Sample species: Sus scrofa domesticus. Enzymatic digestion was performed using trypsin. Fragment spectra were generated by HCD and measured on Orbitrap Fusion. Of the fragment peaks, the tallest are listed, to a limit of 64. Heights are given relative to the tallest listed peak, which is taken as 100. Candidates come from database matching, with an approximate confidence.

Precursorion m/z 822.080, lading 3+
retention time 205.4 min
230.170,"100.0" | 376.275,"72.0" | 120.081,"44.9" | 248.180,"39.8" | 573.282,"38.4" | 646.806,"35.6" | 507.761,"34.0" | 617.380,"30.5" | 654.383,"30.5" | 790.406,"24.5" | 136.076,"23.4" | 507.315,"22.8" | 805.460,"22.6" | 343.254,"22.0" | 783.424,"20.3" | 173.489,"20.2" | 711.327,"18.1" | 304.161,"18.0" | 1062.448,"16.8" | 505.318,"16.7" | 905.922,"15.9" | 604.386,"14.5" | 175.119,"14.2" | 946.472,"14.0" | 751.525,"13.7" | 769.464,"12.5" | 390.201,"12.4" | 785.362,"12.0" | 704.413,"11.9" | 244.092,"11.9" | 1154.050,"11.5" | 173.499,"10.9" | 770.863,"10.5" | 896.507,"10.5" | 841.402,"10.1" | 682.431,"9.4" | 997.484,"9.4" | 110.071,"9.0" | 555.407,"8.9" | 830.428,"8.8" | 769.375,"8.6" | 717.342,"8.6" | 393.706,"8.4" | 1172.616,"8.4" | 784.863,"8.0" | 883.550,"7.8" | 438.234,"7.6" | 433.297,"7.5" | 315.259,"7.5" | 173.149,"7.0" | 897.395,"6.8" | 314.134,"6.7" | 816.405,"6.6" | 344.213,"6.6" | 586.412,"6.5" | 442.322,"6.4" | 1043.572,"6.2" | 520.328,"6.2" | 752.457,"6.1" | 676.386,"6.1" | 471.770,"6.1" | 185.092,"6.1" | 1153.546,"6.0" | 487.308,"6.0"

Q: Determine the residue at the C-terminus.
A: That is lysine (K).

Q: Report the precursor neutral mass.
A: (m/z − 1.00728) × 3 = 2463.218 Da.

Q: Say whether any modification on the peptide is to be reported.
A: Yes, modified as follows: a TMT 6/10/11-plex tag on the N-terminus and a TMT 6/10/11-plex tag on K16.

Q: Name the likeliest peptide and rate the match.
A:
1. (+229.16)-NNDGRIDYDEFLEFMK(+229.16) [0.99]

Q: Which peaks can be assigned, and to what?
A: y1 +K(+229.16) = 376.275; y2 +M = 507.315; y3 +F = 654.383; y4 +E = 783.424; y5 +L = 896.507; y6 +F = 1043.572; y7 +E = 1172.616; y13++ = 946.472; b1 +(+229.16)-N = 344.213; b3 +ND = 573.282; b5++ +GR = 393.706; b7++ +ID = 507.761; b9++ +YD = 646.806; b10++ +E = 711.327; b11++ +F = 784.863; b12++ +L = 841.402; b13++ +E = 905.922; y9-NH3++ = 717.342; b5-NH3 = 769.375; b7-NH3 = 997.484; p-NH3+++ = 816.405; internal-EFL = 390.201; immonium F = 120.081; immonium Y = 136.076; intact tag = 230.170; b11++ isotope = 785.362
Probably co-isolated: (+229.16)-IPEISIQDMTAQVTSPSGK(+229.16), charge 3, m/z 820.79; its peaks: y2 = 433.297; y3 = 520.328; y4 = 617.380; b4 = 682.431; y5 = 704.413; b5 = 769.464; y6 = 805.460